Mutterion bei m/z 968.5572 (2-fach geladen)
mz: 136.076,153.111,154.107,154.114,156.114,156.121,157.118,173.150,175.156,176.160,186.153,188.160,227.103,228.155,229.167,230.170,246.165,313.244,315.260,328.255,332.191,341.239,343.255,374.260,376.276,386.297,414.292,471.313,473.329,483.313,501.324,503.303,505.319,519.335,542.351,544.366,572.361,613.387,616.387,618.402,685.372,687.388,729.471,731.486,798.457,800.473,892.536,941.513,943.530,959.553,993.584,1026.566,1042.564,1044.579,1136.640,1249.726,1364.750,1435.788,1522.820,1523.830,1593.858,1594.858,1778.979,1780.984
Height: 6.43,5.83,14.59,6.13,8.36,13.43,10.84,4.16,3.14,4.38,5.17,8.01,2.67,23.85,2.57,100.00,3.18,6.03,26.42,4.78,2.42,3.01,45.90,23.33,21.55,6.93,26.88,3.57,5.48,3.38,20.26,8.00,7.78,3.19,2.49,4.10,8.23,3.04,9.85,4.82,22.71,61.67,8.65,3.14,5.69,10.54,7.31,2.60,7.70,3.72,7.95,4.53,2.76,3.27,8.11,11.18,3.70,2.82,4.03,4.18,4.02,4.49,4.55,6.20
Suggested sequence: (tmt)-LASADIE(me)TYLPE(me)K(tmt)
Reliability: 90%
PTMs: a TMT 6/10/11-plex tag on the N-terminus, methylation on E7, methylation on E12 and a TMT 6/10/11-plex tag on K13
Chemical formula: C83[13C]8H148N16[15N]2O27
Precursor mass error: +1.4 ppm
Cleavages seen: 12 of 12
Taxon: Mus musculus
Precursor neutral mass: 1935.100 Da
Order not shown by the fragments: none
Marked peaks:
- 376.28: y1
- 519.34: y2
- 616.39: y3
- 729.47: y4
- 892.54: y5
- 993.58: y6
- 1136.64: y7
- 1249.73: y8
- 1364.75: y9
- 1435.79: y10
- 1522.82: y11
- 1593.86: y12
- 343.26: b1
- 414.29: b2
- 501.32: b3
- 572.36: b4
- 687.39: b5
- 800.47: b6
- 943.53: b7
- 1044.58: b8
- 483.31: b3-H2O
- 1026.57: b8-H2O
- 315.26: a1
- 386.30: a2
- 473.33: a3
- 544.37: a4
- 959.55: prec-H2O^2
- 136.08: immonium Y
- 230.17: tag ion
- 1523.83: y11+i
- 1594.86: y12+i

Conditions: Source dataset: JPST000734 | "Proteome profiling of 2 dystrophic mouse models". Species of origin: Mus musculus. Sample details: strain: C57BL/6 background; material: tibialis anterior muscle; health: mixed: healthy and Duchenne muscular dystrophy models; multiplexed genotypes: wild type, mdx, mdx52 (3 mice each); fraction: IEF fraction 42. The enzyme used for digestion was trypsin. Acquisition: HCD on Q Exactive.